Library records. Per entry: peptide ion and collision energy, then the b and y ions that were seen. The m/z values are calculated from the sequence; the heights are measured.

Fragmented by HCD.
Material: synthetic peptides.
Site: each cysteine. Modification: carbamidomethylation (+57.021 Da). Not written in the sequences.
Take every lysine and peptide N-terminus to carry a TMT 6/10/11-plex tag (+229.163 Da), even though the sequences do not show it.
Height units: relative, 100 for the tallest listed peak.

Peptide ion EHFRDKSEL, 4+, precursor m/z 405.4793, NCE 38
359.21	100 (b1)
132.10	62 (y1)
496.27	50 (b2)
305.49	42 (b5³⁺)
453.59	42 (b7³⁺)
457.74	42 (b5²⁺)
248.64	25 (b2²⁺)
424.58	25 (b6³⁺)
496.61	25 (b8³⁺)
562.32	23 (y7²⁺)
400.22	11 (b4²⁺)
643.34	9 (b3)
488.78	8 (y6²⁺)
267.15	7 (b4³⁺)
322.17	4 (b3²⁺)
914.47	3 (b5)
420.90	2 (y8³⁺)
630.85	2 (y8²⁺)
820.46	2 (y5)
261.14	1 (y2)
705.43	1 (y4)

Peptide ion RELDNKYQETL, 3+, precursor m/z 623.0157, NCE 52
372.22	100 (b4²⁺)
743.42	41 (b4)
258.16	36 (b2²⁺)
132.10	35 (y1)
857.47	31 (b5)
193.64	30 (b1²⁺)
386.27	29 (b1)
233.15	22 (y2)
429.24	16 (b5²⁺)
515.31	16 (b2)
628.40	10 (b3)
314.70	9 (b3²⁺)
607.87	5 (b6²⁺)
689.40	3 (b7²⁺)

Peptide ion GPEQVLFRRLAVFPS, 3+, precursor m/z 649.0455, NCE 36
203.10	100 (y2)
350.17	15 (y3)
513.29	15 (b3)
641.35	15 (b4)
716.92	15 (y12²⁺)
789.46	10 (y7)
287.19	7 (b1)
798.48	7 (b12²⁺)
748.95	6 (b11²⁺)
578.84	5 (b8²⁺)
656.89	4 (b9²⁺)
829.97	4 (y14²⁺)
872.02	4 (b13²⁺)
853.50	3 (b6)
546.82	2 (y9²⁺)
603.36	2 (y10²⁺)
713.43	2 (b10²⁺)
473.29	1 (y8²⁺)

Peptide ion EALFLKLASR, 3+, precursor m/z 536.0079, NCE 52
430.25	100 (b2)
543.33	98 (b3)
175.12	75 (y1)
359.21	74 (b1)
690.40	56 (b4)
580.88	23 (b6²⁺)
803.49	21 (b5)
446.27	20 (y4)
333.19	19 (y3)
262.15	11 (y2)
916.61	6 (y6)
624.41	4 (y9²⁺)
1063.68	4 (y7)
458.81	3 (y6²⁺)
588.89	3 (y8²⁺)
532.34	2 (y7²⁺)
637.42	2 (b7²⁺)
1247.80	2 (y9)

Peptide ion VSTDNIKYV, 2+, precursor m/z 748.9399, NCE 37
632.35	100 (b4)
608.87	92 (b7²⁺)
329.24	77 (b1)
638.41	77 (y3)
746.39	53 (b5)
865.53	47 (y5)
1168.64	37 (y8)
690.40	36 (b8²⁺)
859.47	35 (b6)
416.27	27 (b2)
517.32	12 (b3)
751.49	12 (y4)
1081.61	11 (y7)
980.56	9 (y6)

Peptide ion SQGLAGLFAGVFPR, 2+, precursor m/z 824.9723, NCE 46
743.42	100 (b6)
502.28	54 (b3)
856.51	53 (b7)
615.37	42 (b4)
272.17	40 (y2)
317.20	40 (b1)
175.12	34 (y1)
445.26	32 (b2)
686.40	31 (b5)
1003.58	16 (b8)
419.24	13 (y3)
1131.64	12 (b10)
575.33	9 (y5)
646.37	9 (y6)
963.54	9 (y9)
1034.58	9 (y10)
1074.61	9 (b9)
1204.68	8 (y12)
793.44	7 (y7)
518.31	5 (y4)
906.52	3 (y8)
1332.74	3 (y13)
1474.83	3 (b13)
1147.66	2 (y11)

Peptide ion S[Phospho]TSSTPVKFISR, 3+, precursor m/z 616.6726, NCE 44
175.12	100 (y1)
538.34	38 (y7²⁺)
1075.68	25 (y7)
522.30	22 (y4)
262.15	19 (y2)
397.17	14 (b1)
375.24	10 (y3)
675.90	10 (y10²⁺)
726.42	9 (y11²⁺)
632.38	8 (y9²⁺)
588.87	7 (y8²⁺)
440.28	4 (y5²⁺)
663.86	4 (b8²⁺)
879.56	4 (y5)
1263.76	4 (y9)

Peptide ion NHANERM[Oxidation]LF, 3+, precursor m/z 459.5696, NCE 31
241.14	100 (b2²⁺)
481.27	93 (b2)
344.21	73 (b1)
166.09	50 (y1)
825.39	32 (y6)
476.25	27 (b6²⁺)
276.66	25 (b3²⁺)
549.77	20 (b7²⁺)
606.31	19 (b8²⁺)
333.68	16 (b4²⁺)
896.43	12 (y7)
552.31	11 (b3)
711.35	10 (y5)
398.20	9 (b5²⁺)
582.31	4 (y4)
279.17	3 (y2)
795.39	3 (b5)
666.35	2 (b4)

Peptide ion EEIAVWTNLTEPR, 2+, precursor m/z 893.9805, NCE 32
272.17	100 (y2)
771.45	53 (b5)
488.26	43 (b2)
672.38	42 (b4)
601.34	29 (b3)
1016.52	26 (y8)
359.21	24 (b1)
1186.62	24 (y10)
957.52	15 (b6)
1115.58	15 (y9)
830.44	13 (y7)
1299.71	13 (y11)
1428.75	13 (y12)
1515.79	13 (b11)
175.12	8 (y1)
1058.57	7 (b7)
1172.61	6 (b8)
502.26	5 (y4)
729.39	5 (y6)
1285.70	5 (b9)
1386.75	5 (b10)
615.35	4 (y5)
401.21	3 (y3)

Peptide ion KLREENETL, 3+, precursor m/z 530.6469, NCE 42
614.87	100 (b6²⁺)
679.40	76 (b7²⁺)
132.10	64 (y1)
233.15	37 (y2)
557.85	30 (b5²⁺)
350.76	16 (b2²⁺)
729.92	12 (b8²⁺)
294.22	11 (b1²⁺)
428.81	10 (b3²⁺)

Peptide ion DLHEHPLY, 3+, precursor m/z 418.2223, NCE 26
431.22	100 (b5²⁺)
724.38	32 (b4)
345.20	19 (b1)
479.75	19 (b6²⁺)
182.08	14 (y1)
536.29	10 (b7²⁺)
595.34	10 (b3)
458.28	7 (b2)
362.70	6 (b4²⁺)
392.22	6 (y3)
861.44	5 (b5)
295.17	4 (y2)
298.17	3 (b3²⁺)
454.73	2 (y7²⁺)
658.32	1 (y5)

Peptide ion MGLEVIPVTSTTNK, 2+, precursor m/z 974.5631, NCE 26
1076.61	100 (y8)
872.51	90 (b6)
759.43	43 (b5)
660.36	23 (b4)
1189.70	18 (y9)
531.32	12 (b3)
1288.77	11 (y10)
361.21	10 (b1)
376.28	10 (y1)
880.49	10 (y6)
1417.81	7 (y11)
779.45	6 (y5)
490.32	5 (y2)
1068.63	5 (b8)
1587.92	5 (y13)
418.23	4 (b2)
591.37	4 (y3)
692.41	4 (y4)
1169.68	3 (b9)
979.56	2 (y7)
1572.85	2 (b13)
538.81	1 (y8²⁺)
969.56	1 (b7)
1256.71	1 (b10)
1458.81	1 (b12)
1530.89	1 (y12)